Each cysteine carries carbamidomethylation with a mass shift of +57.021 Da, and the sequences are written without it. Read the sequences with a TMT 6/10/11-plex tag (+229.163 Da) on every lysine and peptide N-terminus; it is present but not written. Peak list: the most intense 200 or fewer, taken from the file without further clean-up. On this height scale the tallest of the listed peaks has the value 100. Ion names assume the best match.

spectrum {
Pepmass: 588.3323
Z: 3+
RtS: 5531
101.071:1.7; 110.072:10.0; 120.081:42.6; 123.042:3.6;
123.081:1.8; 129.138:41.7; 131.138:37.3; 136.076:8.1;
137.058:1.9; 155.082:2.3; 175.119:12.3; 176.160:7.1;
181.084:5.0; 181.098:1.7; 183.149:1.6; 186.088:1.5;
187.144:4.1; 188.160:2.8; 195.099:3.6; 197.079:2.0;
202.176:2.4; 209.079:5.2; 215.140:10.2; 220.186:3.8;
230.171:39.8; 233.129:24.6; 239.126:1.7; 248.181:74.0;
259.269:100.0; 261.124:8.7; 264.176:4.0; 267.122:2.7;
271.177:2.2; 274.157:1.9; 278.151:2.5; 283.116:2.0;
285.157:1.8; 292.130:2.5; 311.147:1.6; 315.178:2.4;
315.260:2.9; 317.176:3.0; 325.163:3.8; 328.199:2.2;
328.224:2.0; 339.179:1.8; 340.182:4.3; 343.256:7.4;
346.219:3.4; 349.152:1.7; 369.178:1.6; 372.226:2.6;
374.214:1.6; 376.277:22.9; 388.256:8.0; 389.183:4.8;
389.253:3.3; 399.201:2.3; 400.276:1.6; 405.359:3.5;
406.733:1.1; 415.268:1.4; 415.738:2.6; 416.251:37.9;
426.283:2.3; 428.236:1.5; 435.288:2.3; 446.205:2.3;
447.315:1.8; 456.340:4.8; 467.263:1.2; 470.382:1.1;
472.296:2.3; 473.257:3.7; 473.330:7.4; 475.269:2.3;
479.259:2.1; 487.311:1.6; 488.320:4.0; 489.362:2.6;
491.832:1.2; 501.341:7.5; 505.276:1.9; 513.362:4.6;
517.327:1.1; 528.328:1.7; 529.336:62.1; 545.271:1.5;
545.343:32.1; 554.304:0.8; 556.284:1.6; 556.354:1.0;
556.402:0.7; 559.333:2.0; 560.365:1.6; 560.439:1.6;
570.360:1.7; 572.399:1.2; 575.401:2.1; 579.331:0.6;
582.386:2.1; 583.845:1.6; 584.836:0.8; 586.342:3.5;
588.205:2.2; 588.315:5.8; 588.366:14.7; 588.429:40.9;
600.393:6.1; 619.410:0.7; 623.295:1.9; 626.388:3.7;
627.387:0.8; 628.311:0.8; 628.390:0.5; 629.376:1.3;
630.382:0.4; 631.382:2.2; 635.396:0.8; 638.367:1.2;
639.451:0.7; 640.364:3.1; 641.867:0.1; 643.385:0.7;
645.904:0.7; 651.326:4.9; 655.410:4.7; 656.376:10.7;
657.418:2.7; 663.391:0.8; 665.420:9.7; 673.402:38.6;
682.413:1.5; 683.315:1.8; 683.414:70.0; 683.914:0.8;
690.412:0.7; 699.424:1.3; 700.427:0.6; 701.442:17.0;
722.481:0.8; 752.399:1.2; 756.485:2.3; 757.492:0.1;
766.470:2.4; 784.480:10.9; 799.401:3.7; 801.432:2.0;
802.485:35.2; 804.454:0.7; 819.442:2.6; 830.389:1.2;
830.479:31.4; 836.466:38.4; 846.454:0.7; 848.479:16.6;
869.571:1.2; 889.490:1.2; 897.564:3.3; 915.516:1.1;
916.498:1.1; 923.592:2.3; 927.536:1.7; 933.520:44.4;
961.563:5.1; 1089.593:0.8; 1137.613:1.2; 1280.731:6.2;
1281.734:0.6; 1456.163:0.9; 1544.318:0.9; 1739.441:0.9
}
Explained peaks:
b4: 683.41
b2: 529.34
y8: 933.52
immonium F: 120.08
reporter: 129.14
whole tag: 230.17
y6: 673.40
y7: 836.47
b1: 416.25
reporter: 131.14
a5: 802.49
y5: 545.34
b5: 830.48
int. PY-CO: 233.13
y1: 175.12
y6-NH3: 656.38
int. TI: 215.14
int. PY: 261.12
immonium Y: 136.08
a1: 388.26
a2: 501.34
int. PYQ: 389.18
int. TI-CO: 187.14
y4: 488.32
b3: 626.39
y3: 389.25
y3-NH3: 372.23
y7-NH3: 819.44
int. YQ: 292.13
int. PG: 155.08
int. PYQG: 446.21
int. PGFP: 399.20
y6-H2O^2: 328.20
y2-NH3: 271.18
int. QGV: 285.16
b6: 927.54
immonium Q: 101.07
int. YQG: 349.15
int. PYQGV: 545.27
int. QG: 186.09
y10: 1137.61
y8^2: 467.26
y8-NH3: 916.50
y8-H2O: 915.52
b3+i: 627.39
b3+2i: 628.39
Suggested sequence: WLPGFPYQGVTIR [99%]
Modified residues: only the fixed ones
Elemental formula: C83[13C]4H128N19[15N]O19
Theoretical neutral mass: 1761.9769 Da
Precursor mass error: -1.0 ppm
Share of listed intensity explained: 55%
Bond coverage: 11 of 12
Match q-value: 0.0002
Source protein: Penicillin-binding protein 4* (pbpE, P32959)
Position in protein: 89-101
Neutral mass: 1761.975 Da
Order not shown by the fragments: T11-I12

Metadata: The biological source of the sample is Bacillus subtilis PY79. Proteins were subjected to digestion with trypsin. Instrument: Orbitrap Fusion.